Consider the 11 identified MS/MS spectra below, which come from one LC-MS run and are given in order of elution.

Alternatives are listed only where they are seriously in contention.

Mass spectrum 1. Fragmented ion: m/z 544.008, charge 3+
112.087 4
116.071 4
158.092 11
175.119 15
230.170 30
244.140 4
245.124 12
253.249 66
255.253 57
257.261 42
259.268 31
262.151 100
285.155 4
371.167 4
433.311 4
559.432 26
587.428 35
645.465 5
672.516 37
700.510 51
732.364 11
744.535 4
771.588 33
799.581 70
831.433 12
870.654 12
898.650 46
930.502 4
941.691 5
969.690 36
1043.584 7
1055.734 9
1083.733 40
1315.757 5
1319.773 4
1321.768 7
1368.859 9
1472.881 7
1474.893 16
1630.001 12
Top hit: (tmt)-K(tmt)LVVANIGDSR
Match probability: 0.99
Not ruled out: none in contention
Annotation: immonium R-NH3 at 112.087 | y1-NH3 at 158.092 | y1 at 175.119 | cleaved tag at 230.170 | y2-H2O at 244.140 | y2-NH3 at 245.124 | y2 at 262.151 | int. VAN at 285.155 | a1 at 559.432 | b1 at 587.428 | a2 at 672.516 | b2 at 700.510 | y7 at 732.364 | a3 at 771.588 | b3 at 799.581 | y8 at 831.433 | a4 at 870.654 | b4 at 898.650 | y9 at 930.502 | a5 at 941.691 | b5 at 969.690 | y10 at 1043.584 | a6 at 1055.734 | b6 at 1083.733 | b9 at 1368.859 | prec at 1630.001

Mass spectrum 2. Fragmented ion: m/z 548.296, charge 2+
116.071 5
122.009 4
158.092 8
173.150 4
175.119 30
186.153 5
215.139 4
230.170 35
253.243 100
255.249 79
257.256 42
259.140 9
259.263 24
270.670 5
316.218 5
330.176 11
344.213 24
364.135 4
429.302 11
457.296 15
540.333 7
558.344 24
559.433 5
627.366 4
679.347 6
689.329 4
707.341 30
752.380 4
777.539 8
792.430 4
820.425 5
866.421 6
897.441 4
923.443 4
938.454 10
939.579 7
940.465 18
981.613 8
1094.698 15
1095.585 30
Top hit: [+229.1629]-NITC[+45.9877]LTR
Match probability: 0.90
Not ruled out: none in contention
Annotation: y1-NH3 at 158.092 | y1 at 175.119 | cleaved tag at 230.170 | y2-NH3 at 259.140 | a1 at 316.218 | b1 at 344.213 | int. ITC[+45.9877] at 364.135 | a2 at 429.302 | b2 at 457.296 | b3-H2O at 540.333 | b3 at 558.344 | a4 at 679.347 | b4-H2O at 689.329 | b4 at 707.341 | y6 at 752.380 | a5 at 792.430 | b5 at 820.425 | prec at 1095.585

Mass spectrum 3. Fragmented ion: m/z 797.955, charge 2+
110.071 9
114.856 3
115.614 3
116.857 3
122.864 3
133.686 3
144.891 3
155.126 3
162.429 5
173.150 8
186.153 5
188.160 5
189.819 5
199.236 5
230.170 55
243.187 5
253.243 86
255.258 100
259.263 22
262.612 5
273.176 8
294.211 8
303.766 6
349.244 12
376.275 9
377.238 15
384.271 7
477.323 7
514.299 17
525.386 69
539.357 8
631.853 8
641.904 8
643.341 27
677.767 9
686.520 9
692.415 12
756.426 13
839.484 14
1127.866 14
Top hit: (tmt)-FHELFSQTK(tmt)
Match probability: 0.99
Not ruled out: none in contention
Annotation: immonium H at 110.071 | cleaved tag at 230.170 | a1 at 349.244 | y1 at 376.275 | b1 at 377.238 | y2 at 477.323 | b2 at 514.299 | b3 at 643.341 | y4 at 692.415 | b4 at 756.426 | y5 at 839.484

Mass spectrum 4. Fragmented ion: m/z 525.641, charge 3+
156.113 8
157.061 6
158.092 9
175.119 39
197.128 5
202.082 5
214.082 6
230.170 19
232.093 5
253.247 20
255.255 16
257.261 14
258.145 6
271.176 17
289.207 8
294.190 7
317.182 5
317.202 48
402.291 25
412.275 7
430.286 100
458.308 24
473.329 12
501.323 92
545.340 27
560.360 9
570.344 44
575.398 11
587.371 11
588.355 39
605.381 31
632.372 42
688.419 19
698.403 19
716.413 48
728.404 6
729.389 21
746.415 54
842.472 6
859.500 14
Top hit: (tmt)-SIASQLNSSGLLR
Match probability: 0.99
Not ruled out: none in contention
Annotation: y1-NH3 at 158.092 | y1 at 175.119 | int. NS at 202.082 | int. SSG-H2O at 214.082 | cleaved tag at 230.170 | int. SSG at 232.093 | int. SGL at 258.145 | y2-NH3 at 271.176 | a1 at 289.207 | b1 at 317.202 | a2 at 402.291 | b2-H2O at 412.275 | b2 at 430.286 | y4 at 458.308 | a3 at 473.329 | b3 at 501.323 | y5 at 545.340 | a4 at 560.360 | b4-H2O at 570.344 | b4 at 588.355 | y6 at 632.372 | a5 at 688.419 | b5-H2O at 698.403 | b5 at 716.413 | y7-H2O at 728.404 | y7-NH3 at 729.389 | y7 at 746.415 | y8-NH3 at 842.472 | y8 at 859.500

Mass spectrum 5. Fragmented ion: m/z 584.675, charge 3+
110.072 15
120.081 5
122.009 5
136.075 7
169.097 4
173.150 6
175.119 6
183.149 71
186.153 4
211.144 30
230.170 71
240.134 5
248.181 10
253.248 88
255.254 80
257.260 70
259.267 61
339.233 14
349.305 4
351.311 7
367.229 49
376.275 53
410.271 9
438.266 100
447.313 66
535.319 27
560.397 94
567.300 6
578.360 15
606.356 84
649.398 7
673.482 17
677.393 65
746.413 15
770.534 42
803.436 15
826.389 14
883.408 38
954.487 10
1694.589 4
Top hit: [+229.1629]-HAPAAC[+45.9877]GVPILAK[+229.1629]
Match probability: 0.90
Not ruled out: none in contention
Annotation: immonium H at 110.072 | int. AP at 169.097 | int. PI-CO at 183.149 | int. PI at 211.144 | cleaved tag at 230.170 | int. APA at 240.134 | a1 at 339.233 | b1 at 367.229 | y1 at 376.275 | a2 at 410.271 | b2 at 438.266 | y2 at 447.313 | b3 at 535.319 | y3 at 560.397 | a4 at 578.360 | b4 at 606.356 | a5 at 649.398 | y4 at 673.482 | b5 at 677.393 | y5 at 770.534 | b6 at 826.389 | b7 at 883.408

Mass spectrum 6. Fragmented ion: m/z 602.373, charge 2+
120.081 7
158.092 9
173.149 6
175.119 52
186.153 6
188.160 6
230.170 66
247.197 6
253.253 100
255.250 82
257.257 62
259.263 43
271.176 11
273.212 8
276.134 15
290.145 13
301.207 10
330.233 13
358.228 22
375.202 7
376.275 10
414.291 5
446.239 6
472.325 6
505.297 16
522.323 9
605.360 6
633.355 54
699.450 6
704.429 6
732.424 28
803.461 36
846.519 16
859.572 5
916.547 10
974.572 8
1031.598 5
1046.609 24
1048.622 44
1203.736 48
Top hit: (tmt)-QFQVALLR
Match probability: 0.99
Not ruled out: none in contention
Annotation: immonium F at 120.081 | y1-NH3 at 158.092 | y1 at 175.119 | cleaved tag at 230.170 | y2-NH3 at 271.176 | a1 at 330.233 | b1 at 358.228 | int. FQV at 375.202 | int. FQVA at 446.239 | y4 at 472.325 | b2 at 505.297 | a3 at 605.360 | b3 at 633.355 | y6 at 699.450 | a4 at 704.429 | b4 at 732.424 | b5 at 803.461 | y7 at 846.519 | b6 at 916.547 | prec at 1203.736

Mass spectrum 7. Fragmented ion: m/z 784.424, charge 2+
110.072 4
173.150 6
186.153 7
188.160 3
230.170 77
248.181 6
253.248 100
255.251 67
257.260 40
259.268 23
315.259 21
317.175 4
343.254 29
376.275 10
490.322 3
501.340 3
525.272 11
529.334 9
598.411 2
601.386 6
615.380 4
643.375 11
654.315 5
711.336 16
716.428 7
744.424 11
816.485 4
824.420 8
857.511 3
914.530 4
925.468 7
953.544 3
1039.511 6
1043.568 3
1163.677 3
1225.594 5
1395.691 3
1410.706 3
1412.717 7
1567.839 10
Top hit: [+229.1629]-LWNTLGEC[+45.9877]K[+229.1629]
Match probability: 0.90
Not ruled out: none in contention
Annotation: cleaved tag at 230.170 | a1 at 315.259 | b1 at 343.254 | y1 at 376.275 | a2 at 501.340 | y2 at 525.272 | b2 at 529.334 | a3 at 615.380 | b3 at 643.375 | y3 at 654.315 | y4 at 711.336 | a4 at 716.428 | b4 at 744.424 | y5 at 824.420 | b5 at 857.511 | b6 at 914.530 | y6 at 925.468 | y7 at 1039.511 | b7 at 1043.568 | y8 at 1225.594 | prec at 1567.839
Probably mixed in: (tmt)-AIAIMSHPIPSTNDSQSVQVILPQK(tmt), 4+, precursor 783.95. Ions: b4 at 598.411 | y3 at 601.386 | b6 at 816.485 | b7 at 953.544 | b9 at 1163.677

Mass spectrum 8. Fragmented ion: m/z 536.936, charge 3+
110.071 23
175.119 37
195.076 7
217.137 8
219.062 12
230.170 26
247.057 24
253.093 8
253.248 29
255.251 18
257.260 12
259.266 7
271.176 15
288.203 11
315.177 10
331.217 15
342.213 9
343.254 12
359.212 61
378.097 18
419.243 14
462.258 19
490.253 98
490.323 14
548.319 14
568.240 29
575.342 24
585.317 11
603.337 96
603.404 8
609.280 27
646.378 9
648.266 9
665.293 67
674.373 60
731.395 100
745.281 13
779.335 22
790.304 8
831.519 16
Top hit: [+229.1629]-EMLAGVNPC[+45.9877]MIR
Match probability: 0.90
Not ruled out: none in contention
Annotation: y1 at 175.119 | int. PC[+45.9877]-CO at 219.062 | cleaved tag at 230.170 | int. PC[+45.9877] at 247.057 | y2-NH3 at 271.176 | y2 at 288.203 | a1 at 331.217 | b1 at 359.212 | int. PC[+45.9877]M at 378.097 | y3 at 419.243 | a2 at 462.258 | b2 at 490.253 | y4 at 568.240 | a3 at 575.342 | b3 at 603.337 | a4 at 646.378 | y5-NH3 at 648.266 | y5 at 665.293 | b4 at 674.373 | b5 at 731.395 | y6 at 779.335

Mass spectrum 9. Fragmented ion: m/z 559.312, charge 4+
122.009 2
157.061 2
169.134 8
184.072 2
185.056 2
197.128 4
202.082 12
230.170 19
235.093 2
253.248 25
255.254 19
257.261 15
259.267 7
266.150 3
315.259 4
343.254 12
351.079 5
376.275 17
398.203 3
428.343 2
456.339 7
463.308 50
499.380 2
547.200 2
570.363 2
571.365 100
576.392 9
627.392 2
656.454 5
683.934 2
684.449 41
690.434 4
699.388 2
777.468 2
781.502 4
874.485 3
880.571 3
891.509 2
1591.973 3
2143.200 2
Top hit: [+229.1629]-LIDIPVSNC[+45.9877]LNSNISK[+229.1629]
Match probability: 0.90
Not ruled out: none in contention
Annotation: int. PV-CO at 169.134 | int. SN-H2O at 184.072 | int. PV at 197.128 | int. SN at 202.082 | cleaved tag at 230.170 | a1 at 315.259 | b1 at 343.254 | int. SNC[+45.9877] at 351.079 | y1 at 376.275 | int. PVSN at 398.203 | a2 at 428.343 | b2 at 456.339 | y2 at 463.308 | int. PVSNC[+45.9877] at 547.200 | b3 at 571.365 | y3 at 576.392 | a4 at 656.454 | b4 at 684.449 | y4 at 690.434 | y5 at 777.468 | b5 at 781.502 | y6-NH3 at 874.485 | b6 at 880.571 | y6 at 891.509

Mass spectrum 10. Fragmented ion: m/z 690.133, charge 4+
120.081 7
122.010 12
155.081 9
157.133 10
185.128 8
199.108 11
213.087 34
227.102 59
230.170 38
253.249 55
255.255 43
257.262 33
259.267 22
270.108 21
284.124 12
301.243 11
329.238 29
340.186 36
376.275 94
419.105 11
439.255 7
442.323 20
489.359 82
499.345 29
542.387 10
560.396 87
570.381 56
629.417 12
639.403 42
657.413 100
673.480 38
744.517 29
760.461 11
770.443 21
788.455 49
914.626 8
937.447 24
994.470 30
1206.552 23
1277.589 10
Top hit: [+229.1629]-VLGASMC[+45.9877]GPDAPEIVQGIAIAIK[+229.1629]
Match probability: 0.90
Not ruled out: none in contention
Annotation: int. GP at 155.081 | int. IA-CO at 157.133 | int. IA at 185.128 | int. PE-CO at 199.108 | int. PD at 213.087 | int. PE at 227.102 | cleaved tag at 230.170 | int. GPD at 270.108 | int. PDA at 284.124 | a1 at 301.243 | b1 at 329.238 | int. PEI at 340.186 | y1 at 376.275 | int. C[+45.9877]GPD at 419.105 | int. PEIV at 439.255 | b2 at 442.323 | y2 at 489.359 | b3 at 499.345 | y3-H2O at 542.387 | y3 at 560.396 | b4 at 570.381 | a5 at 629.417 | b5-H2O at 639.403 | b5 at 657.413 | y4 at 673.480 | y5 at 744.517 | a6 at 760.461 | b6-H2O at 770.443 | b6 at 788.455 | y7 at 914.626 | b7 at 937.447 | b8 at 994.470 | b10 at 1206.552 | b11 at 1277.589

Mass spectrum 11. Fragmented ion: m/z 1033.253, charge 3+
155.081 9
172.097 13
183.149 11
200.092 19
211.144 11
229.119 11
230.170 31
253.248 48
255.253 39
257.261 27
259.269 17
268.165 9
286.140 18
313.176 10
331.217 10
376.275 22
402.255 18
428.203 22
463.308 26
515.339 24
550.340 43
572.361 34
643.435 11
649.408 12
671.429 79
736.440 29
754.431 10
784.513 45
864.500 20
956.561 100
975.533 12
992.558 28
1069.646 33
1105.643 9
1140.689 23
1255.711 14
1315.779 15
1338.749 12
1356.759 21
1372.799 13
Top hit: (tmt)-TAIGVLGDLADTLGGAAGPLIQQSVSSK(tmt)
Match probability: 0.99
Not ruled out: none in contention
Annotation: int. GP at 155.081 | int. PL-CO at 183.149 | int. PL at 211.144 | int. DL at 229.119 | cleaved tag at 230.170 | int. GPL at 268.165 | int. LGD at 286.140 | b1 at 331.217 | y1 at 376.275 | b2 at 402.255 | y2 at 463.308 | b3 at 515.339 | y3 at 550.340 | b4 at 572.361 | a5 at 643.435 | y4 at 649.408 | b5 at 671.429 | y5 at 736.440 | b6 at 784.513 | y6 at 864.500 | b8 at 956.561 | y7-NH3 at 975.533 | y7 at 992.558 | b9 at 1069.646 | y8 at 1105.643 | b10 at 1140.689 | b11 at 1255.711 | y10 at 1315.779 | b12-H2O at 1338.749 | b12 at 1356.759 | y11 at 1372.799

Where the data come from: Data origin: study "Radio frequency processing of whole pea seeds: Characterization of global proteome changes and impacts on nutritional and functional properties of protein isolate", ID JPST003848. The sample comes from Lathyrus oleraceus subsp. oleraceus. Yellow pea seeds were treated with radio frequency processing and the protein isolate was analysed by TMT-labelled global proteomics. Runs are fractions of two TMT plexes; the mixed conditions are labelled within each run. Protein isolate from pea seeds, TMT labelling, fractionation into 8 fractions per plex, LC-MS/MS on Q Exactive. Conditions of this sample: material: seed protein isolate. The digest was prepared with trypsin. The instrument in this experiment was Q Exactive.